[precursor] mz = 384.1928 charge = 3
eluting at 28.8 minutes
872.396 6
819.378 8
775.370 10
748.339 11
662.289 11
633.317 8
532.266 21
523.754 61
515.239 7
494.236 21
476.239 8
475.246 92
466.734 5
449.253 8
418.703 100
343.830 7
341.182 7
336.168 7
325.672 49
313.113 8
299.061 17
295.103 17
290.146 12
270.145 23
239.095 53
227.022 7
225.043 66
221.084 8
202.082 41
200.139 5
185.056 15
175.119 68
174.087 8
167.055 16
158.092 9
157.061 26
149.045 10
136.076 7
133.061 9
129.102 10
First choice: SNLADRGFDR, 0.99
Molecular formula: C47H75N17O17; Monoisotopic mass: 1149.5527 Da; Explained intensity: 59%; From protein: Beta-crystallin B1 (CRYBB1, P53674); Neutral mass: 1149.557 Da; Specificity: one end was not made by the enzyme; Order not shown by the fragments: A4-D5, G7-F8
Fragment matches:
418.703 y_7++
475.246 y_8++
175.119 y_1
523.754 y_9-NH3++
325.672 y_5++
202.082 b_2
532.266 y_9++
494.236 y_4
185.056 b_2-NH3
290.146 y_2
748.339 y_6-NH3
158.092 y_1-NH3
174.087 a_2
819.378 y_7-NH3
466.734 y_8-NH3++

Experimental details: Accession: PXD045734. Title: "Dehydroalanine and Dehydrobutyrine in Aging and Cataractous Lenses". Origin (species): Homo sapiens. Sample conditions: material: lens fiber cells; extract: urea-insoluble fraction; lens region: cortex. Proteolytic enzyme: trypsin. Which instrument and fragmentation? Q Exactive and HCD.